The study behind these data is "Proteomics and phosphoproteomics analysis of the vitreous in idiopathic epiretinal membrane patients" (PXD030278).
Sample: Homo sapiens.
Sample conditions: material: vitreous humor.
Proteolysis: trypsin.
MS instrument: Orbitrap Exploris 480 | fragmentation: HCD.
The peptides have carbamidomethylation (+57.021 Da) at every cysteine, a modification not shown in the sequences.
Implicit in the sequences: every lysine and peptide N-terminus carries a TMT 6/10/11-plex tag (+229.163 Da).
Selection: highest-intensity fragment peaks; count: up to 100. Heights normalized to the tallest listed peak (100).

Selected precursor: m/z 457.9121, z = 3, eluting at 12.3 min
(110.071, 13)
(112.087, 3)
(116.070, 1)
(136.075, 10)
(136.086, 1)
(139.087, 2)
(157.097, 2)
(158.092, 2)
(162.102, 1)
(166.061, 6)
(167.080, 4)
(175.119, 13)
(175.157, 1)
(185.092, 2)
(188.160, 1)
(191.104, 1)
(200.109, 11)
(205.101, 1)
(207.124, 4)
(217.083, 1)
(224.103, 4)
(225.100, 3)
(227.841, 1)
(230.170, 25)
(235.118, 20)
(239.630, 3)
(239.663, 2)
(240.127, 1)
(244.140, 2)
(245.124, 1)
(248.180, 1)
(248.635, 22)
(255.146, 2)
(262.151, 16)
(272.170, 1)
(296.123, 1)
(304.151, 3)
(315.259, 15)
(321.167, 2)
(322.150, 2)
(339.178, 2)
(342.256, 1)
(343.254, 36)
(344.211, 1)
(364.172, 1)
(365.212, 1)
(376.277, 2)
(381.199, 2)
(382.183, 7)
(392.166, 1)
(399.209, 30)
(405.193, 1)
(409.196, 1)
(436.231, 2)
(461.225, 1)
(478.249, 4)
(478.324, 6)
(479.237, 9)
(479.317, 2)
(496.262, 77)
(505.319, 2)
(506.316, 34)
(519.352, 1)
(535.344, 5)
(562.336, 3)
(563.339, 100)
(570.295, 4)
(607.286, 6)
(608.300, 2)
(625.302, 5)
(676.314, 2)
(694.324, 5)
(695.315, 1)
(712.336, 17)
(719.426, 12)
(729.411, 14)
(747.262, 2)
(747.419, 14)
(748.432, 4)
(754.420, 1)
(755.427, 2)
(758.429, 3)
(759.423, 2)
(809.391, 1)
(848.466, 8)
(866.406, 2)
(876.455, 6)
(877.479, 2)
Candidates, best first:
1) LYGPSEPHSR, 99%
Modifications: only the fixed ones
Monoisotopic mass: 1370.7146 Da
Mass error: -0.1 ppm
Intensity explained: 85%
Bonds covered: 9 of 9
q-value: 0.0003
Protein match: Plexin domain-containing protein 1 (PLXDC1, Q8IUK5)
Position in protein: 96-105
Organism: Homo sapiens
Precursor neutral mass: 1370.714 Da
Marked peaks: 175.119 y1, 262.151 y2, 399.209 y3, 200.109 y3++, 496.262 y4, 248.635 y4++, 625.302 y5, 712.336 y6, 809.391 y7, 866.406 y8, 343.254 b1, 506.316 b2, 563.339 b3, 747.419 b5, 158.092 y1-NH3, 244.140 y2-H2O, 245.124 y2-NH3, 381.199 y3-H2O, 382.183 y3-NH3, 191.104 y3-H2O++, 478.249 y4-H2O, 479.237 y4-NH3, 239.630 y4-H2O++, 304.151 y5-H2O++, 694.324 y6-H2O, 695.315 y6-NH3, 729.411 b5-H2O, 315.259 a1, 478.324 a2, 535.344 a3, 719.426 a5, 157.097 int PS-CO, 167.080 int PS-H2O, 185.092 int PS, 207.124 int PH-CO, 217.083 int SE, 225.100 int HS, 235.118 int PH, 322.150 int PHS, 110.071 immonium H, 112.087 immonium R-NH3, 136.075 immonium Y, 230.170 tag ion